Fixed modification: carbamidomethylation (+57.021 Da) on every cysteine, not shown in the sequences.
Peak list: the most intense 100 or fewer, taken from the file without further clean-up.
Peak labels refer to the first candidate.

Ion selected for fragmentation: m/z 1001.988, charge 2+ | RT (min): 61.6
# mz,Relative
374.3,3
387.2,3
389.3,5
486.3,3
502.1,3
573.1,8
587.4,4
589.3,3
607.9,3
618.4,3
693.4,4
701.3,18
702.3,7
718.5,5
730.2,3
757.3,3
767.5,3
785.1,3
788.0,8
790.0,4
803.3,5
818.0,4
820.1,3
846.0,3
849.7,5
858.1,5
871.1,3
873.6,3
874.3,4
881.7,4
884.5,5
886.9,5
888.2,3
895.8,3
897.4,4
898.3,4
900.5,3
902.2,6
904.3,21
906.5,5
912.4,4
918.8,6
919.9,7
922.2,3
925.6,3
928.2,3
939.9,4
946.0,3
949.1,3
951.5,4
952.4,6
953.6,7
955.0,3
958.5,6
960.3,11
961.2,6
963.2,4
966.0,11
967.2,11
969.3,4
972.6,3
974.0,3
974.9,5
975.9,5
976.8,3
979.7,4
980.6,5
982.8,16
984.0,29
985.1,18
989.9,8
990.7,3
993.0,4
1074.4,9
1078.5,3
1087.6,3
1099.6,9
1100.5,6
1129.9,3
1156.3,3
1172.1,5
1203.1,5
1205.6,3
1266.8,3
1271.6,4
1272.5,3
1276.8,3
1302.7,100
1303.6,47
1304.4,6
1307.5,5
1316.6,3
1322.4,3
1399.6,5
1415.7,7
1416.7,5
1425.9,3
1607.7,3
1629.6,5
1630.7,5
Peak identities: y(3) 374.3 | y(5) 587.4 | y(7) 803.3 | y(8) 904.3 | y(10) 1074.4 | y(11) 1205.6 | y(12) 1302.7 | y(13) 1415.7 | b(6) 701.3 | b(10) 1099.6 | b(15) 1629.6 | b(8)-17 912.4 | b(9)-17 969.3 | b(13)-17 1399.6 | b(6) 13C 702.3 | b(10) 13C 1100.5 | y(12) 13C 1303.6 | b(15) 13C 1630.7
Ranking: {"AQDCLLPMGITSENVAQR": "confident, 99%"}
Modifications: only the fixed ones; Theoretical neutral mass: 2001.9612 Da; Matched intensity: 39%; Bond coverage: 8 of 17; Precursor neutral mass: 2001.961 Da; Stretches of unproven order: A1-L5, G9-I10, S12-E13, N14-V15, A16-R18

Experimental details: The protein sample was treated with trypsin for digestion. The data were collected using CID fragmentation. Expect fragment mass errors of up to 0.5 m/z.